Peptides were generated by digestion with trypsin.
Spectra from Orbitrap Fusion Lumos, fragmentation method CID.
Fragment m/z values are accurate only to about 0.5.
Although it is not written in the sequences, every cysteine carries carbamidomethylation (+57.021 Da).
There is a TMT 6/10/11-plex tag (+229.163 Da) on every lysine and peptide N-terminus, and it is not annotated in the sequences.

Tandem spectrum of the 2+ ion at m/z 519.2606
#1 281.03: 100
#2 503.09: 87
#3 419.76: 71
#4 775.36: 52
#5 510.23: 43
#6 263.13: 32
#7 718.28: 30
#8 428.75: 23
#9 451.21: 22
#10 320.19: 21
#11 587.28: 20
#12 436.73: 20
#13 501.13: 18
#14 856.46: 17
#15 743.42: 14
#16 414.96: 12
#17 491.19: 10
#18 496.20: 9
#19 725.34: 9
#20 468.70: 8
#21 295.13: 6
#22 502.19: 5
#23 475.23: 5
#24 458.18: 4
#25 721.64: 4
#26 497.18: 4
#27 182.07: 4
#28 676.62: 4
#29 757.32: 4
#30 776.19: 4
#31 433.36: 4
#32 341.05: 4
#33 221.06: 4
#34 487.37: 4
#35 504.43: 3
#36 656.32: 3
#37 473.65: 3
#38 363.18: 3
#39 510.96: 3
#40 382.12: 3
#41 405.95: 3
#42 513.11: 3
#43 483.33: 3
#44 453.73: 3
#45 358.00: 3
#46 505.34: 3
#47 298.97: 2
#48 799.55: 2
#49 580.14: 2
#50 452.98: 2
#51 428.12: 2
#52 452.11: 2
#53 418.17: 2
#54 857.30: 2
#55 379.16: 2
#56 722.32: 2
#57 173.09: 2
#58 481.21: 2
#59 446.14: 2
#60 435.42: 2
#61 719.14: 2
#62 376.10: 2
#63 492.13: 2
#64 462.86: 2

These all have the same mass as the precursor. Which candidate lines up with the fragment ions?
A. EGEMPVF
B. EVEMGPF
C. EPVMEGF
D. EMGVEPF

The peptide is EVEMGPF (B).

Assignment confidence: probable, 90%
Interpreted peaks: y2 (263.13); y3 (320.19); y4 (451.21); y4 13C (452.11); b2 (458.18); precursor-H2O++ (510.23); y5 (580.14); b3 (587.28); b4 (718.28); b4 13C (719.14); b5-H2O (757.32); b5 (775.36); b5 13C (776.19)